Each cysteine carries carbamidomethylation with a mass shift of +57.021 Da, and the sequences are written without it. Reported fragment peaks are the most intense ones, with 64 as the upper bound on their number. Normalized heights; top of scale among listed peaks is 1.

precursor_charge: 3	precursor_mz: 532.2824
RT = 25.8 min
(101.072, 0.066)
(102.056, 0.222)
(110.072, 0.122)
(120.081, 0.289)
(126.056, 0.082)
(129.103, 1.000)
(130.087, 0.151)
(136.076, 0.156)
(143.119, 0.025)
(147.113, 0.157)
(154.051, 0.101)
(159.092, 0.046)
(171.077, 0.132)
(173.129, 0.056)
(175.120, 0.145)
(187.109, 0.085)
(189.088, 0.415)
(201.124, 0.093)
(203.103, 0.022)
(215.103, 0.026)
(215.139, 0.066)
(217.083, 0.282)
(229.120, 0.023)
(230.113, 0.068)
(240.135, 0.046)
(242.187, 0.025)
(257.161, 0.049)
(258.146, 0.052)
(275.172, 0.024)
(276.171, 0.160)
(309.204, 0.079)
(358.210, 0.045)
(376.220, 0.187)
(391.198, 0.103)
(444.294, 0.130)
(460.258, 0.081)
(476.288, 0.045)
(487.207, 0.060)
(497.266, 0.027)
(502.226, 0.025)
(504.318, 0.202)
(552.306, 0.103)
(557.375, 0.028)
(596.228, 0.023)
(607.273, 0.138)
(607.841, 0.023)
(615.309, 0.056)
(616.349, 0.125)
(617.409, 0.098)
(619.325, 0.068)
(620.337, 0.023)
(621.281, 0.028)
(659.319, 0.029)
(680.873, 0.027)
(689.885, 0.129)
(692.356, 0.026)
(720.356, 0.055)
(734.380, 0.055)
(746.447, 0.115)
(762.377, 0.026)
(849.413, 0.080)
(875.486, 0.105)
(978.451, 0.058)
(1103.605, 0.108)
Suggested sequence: SEFKDIEEIKTQK
ID confidence: high
Formula: C70H115N17O25; Precursor error: +0.2 ppm; Explained intensity: 75%; Cleavages seen: 11 of 12; Protein match: Gap junction beta-2 protein (GJB2, P29033); Location: 113-125; Taxon: Homo sapiens; Order not fixed by the main ion series: S1-E2
Fragment ions: 147.113 y1; 275.172 y2; 376.220 y3; 504.318 y4; 617.409 y5; 309.204 y5++; 746.447 y6; 875.486 y7; 1103.605 y9; 552.306 y9++; 616.349 y10++; 689.885 y11++; 460.258 y11+++; 217.083 b2; 607.273 b5; 720.356 b6; 849.413 b7; 978.451 b8; 129.103 y1-H2O; 130.087 y1-NH3; 257.161 y2-H2O; 258.146 y2-NH3; 358.210 y3-H2O; 607.841 y10-NH3++; 680.873 y11-H2O++; 189.088 a2; 201.124 int. DI-CO; 229.120 int. DI; 230.113 int. TQ; 242.187 int. IK; 276.171 int. FK; 391.198 int. FKD; 487.207 int. DIEE; 101.072 Q immonium; 102.056 E immonium; 120.081 F immonium

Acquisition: Species: Homo sapiens. The sample: material: brain tumor tissue; clinical group: meningioma. The sample was digested using trypsin. Tandem mass spectra were obtained on Q Exactive by means of HCD fragmentation.